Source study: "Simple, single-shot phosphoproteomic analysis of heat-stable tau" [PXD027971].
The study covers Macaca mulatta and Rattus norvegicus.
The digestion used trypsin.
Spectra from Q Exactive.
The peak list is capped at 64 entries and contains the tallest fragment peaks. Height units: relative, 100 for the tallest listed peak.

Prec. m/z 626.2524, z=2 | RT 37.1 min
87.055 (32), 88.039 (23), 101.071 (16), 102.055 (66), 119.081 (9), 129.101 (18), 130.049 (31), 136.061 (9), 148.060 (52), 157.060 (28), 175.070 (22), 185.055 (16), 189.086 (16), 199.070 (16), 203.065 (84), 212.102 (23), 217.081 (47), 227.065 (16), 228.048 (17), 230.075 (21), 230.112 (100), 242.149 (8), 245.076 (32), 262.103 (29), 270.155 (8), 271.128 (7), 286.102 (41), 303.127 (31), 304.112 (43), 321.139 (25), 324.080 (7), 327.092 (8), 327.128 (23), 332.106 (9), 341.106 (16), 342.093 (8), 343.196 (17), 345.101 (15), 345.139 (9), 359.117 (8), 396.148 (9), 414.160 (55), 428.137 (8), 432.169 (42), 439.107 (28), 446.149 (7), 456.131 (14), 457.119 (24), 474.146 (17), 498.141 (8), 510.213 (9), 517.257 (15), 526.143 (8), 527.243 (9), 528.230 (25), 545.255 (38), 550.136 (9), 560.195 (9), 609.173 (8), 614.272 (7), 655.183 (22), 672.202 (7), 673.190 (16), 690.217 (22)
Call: SDTQLSEDNNE
Reliability: 0.99
PTMs: none; Theoretical neutral mass: 1250.4899 Da; Precursor mass error: +0.3 ppm; Share of listed intensity explained: 72%; Cleavages seen: 6 of 10; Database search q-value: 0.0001; Protein match: Ankyrin 2 (Ank2, F1M9N9); Protein's organism: Rattus norvegicus; Observed mass: 1250.490 Da; Order not shown by the fragments: S1-D2, S6-N9
Labelled peaks:
87.055: imm(N)
88.039: imm(D)
101.071: imm(Q)
102.055: imm(E)
130.049: y1-H2O
148.060: y1
175.070: a2
185.055: b2-H2O
189.086: int(DT-CO)
199.070: int(DT-H2O)
203.065: b2
212.102: int(TQ-H2O)
217.081: int(DT)
230.075: int(DN)
230.112: int(TQ)
242.149: int(QL)
245.076: y2-NH3
262.103: y2
286.102: b3-H2O
304.112: b3
327.128: int(DTQ-H2O)
332.106: int(SED)
343.196: int(TQL)
345.139: int(DTQ)
359.117: y3-NH3
414.160: b4-H2O
432.169: b4
446.149: int(SEDN)
474.146: y4-NH3
517.257: a5
527.243: b5-H2O
528.230: b5-NH3
545.255: b5
614.272: b6-H2O
690.217: y6-NH3